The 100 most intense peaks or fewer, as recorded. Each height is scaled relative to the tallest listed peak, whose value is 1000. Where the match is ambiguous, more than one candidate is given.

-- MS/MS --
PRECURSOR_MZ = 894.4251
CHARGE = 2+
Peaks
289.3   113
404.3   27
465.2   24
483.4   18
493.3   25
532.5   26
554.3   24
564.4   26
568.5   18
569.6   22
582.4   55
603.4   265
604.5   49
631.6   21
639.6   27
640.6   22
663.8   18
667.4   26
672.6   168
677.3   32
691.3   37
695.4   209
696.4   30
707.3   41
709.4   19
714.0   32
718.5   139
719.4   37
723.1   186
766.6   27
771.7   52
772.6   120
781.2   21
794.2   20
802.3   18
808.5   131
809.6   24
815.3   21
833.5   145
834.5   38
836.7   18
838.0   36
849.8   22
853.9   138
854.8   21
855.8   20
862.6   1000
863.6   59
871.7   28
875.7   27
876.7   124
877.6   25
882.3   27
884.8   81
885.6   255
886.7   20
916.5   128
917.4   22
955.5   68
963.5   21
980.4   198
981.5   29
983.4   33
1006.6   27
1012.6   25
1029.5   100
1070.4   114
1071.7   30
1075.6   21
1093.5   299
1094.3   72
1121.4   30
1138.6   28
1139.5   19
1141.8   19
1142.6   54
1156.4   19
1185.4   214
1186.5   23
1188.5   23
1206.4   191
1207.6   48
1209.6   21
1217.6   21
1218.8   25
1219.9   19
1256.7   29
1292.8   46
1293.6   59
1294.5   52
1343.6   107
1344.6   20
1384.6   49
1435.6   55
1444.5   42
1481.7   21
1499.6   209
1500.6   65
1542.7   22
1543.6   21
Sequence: IMVTHLLM[+15.9949]DDAQDNR
Certainty: 0.99
Modifications: oxidation on M8
Molecular formula: C73H122N22O26S2
Calculated monoisotopic mass: 1786.8342 Da
Explained intensity: 56%
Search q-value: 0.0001
Observed mass: 1786.836 Da
Residues whose order the peaks leave open: I1-M2, N14-R15
Peak labels:
- y2, 289.3
- y3, 404.3
- y5, 603.4
- y6, 718.5
- y7, 833.5
- y8, 980.4
- y9, 1093.5
- y10, 1206.4
- y11, 1343.6
- y11^2, 672.6
- y12, 1444.5
- y12^2, 723.1
- y13^2, 772.6
- b5, 582.4
- b6, 695.4
- b7, 808.5
- b8, 955.5
- b9, 1070.4
- b10, 1185.4
- b11, 1256.7
- b12, 1384.6
- b13, 1499.6
- y7-H2O, 815.3
- y10-H2O, 1188.5
- b5-H2O, 564.4
- b6-H2O, 677.3
- b13-H2O, 1481.7
- a5, 554.3
- a6, 667.4
- prec-H2O^2, 885.6
- y5 isotope, 604.5
- b6 isotope, 696.4
- y6 isotope, 719.4
- b7 isotope, 809.6
- y7 isotope, 834.5
- y8 isotope, 981.5
- y9 isotope, 1094.3
- b10 isotope, 1186.5
- y10 isotope, 1207.6
- y11 isotope, 1344.6
- b13 isotope, 1500.6

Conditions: Organisms in this study: Bathymodiolus thermophilus and Bathymodiolus azoricus. Sample details: material: gill tissue. The proteins were cleaved with trypsin. Fragment masses are of low resolution, good to about 0.5 m/z.